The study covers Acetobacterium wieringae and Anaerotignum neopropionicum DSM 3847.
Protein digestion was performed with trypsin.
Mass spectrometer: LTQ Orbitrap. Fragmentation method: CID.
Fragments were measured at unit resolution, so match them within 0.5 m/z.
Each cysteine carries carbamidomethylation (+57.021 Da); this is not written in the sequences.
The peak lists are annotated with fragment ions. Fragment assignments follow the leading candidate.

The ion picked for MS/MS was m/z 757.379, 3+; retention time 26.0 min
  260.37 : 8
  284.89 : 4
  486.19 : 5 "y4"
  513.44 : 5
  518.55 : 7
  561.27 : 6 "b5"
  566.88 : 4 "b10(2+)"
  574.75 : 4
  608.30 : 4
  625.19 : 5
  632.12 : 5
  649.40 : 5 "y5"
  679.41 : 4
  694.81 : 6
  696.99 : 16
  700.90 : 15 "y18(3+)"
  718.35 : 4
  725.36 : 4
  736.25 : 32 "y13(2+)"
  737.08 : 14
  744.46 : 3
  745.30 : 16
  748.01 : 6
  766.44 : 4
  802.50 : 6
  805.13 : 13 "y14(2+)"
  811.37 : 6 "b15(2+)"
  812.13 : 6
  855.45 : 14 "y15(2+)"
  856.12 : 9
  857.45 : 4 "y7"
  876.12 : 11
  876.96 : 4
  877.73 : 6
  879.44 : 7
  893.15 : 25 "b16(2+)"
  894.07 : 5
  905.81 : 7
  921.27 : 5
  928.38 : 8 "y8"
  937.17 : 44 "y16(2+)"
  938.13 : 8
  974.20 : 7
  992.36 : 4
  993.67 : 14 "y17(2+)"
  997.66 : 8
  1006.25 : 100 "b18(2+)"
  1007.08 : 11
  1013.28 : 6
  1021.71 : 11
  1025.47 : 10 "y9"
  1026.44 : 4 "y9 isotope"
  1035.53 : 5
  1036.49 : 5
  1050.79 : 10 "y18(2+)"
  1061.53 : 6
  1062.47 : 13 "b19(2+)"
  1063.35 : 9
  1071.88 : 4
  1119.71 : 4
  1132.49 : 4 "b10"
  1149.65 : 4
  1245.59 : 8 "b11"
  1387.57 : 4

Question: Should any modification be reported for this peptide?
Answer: Yes. Modification(s): oxidation on M10.

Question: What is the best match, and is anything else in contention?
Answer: GINIYTHGEM[+15.9949]LPAHAYPELK (almost certain, 99%)

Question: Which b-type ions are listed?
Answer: b5, b10, b11, b15, b16, b18 and b19.

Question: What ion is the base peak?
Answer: m/z 1006.25 is labelled b18(2+), which refers to the first 18 residues (GINIYTHGEMLPAHAYPE), charge 2+.